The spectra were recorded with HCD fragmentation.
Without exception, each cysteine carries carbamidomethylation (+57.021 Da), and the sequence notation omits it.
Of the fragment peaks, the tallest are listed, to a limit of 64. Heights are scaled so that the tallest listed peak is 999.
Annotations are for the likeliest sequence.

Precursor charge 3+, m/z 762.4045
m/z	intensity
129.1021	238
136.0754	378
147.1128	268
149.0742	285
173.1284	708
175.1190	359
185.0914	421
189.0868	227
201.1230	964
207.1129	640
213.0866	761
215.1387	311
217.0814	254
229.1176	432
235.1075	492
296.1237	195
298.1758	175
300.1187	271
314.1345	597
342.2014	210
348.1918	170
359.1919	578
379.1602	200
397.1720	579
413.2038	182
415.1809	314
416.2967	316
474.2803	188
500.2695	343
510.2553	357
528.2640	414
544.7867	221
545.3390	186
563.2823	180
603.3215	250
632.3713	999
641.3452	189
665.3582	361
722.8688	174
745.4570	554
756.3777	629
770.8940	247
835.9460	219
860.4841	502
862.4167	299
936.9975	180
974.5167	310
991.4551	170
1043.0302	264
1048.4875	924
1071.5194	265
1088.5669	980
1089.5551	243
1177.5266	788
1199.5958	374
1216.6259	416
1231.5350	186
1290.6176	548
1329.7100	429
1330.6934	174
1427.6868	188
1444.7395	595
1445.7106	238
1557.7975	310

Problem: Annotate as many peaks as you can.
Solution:
ion	m/z
y1-H2O	129.10
y1	147.11
a2	173.13
internal-SP	185.09
internal-DT-CO	189.09
b2	201.12
internal-PD	213.09
internal-TL	215.14
internal-DT	217.08
internal-LD	229.12
internal-PDT-H2O	296.12
b3	298.18
internal-SPD	300.12
internal-PDT	314.13
internal-LLD	342.20
b4	413.20
internal-PDTT	415.18
y3	416.30
internal-PDTTL	528.26
y9(2+)	544.79
y4	545.34
y5	632.37
internal-PDTTLL	641.35
y11(2+)	665.36
y12(2+)	722.87
y6	745.46
y13-NH3(2+)	770.89
y14(2+)	835.95
y7	860.48
y16(2+)	937.00
y8	974.52
y18(2+)	1043.03
y9	1088.57
y10-NH3	1199.60
y10	1216.63
y11	1329.71
y12	1444.74

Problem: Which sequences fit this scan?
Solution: ISPDTTLLDLQNNDISELRK - almost certain

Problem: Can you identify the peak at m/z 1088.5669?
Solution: Identity of m/z 1088.5669: y9 - the last 9 residues (NNDISELRK), charge 1+.

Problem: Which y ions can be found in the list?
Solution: y1, y3, y4, y5, y6, y7, y8, y9, y10, y11, y12, y14, y16 and y18.

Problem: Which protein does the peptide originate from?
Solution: Biglycan (BGN, P21810), residues 88 to 107.

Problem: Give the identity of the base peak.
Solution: You are looking at y5 at m/z 632.3713, which corresponds to the last 5 residues (SELRK), charge 1+.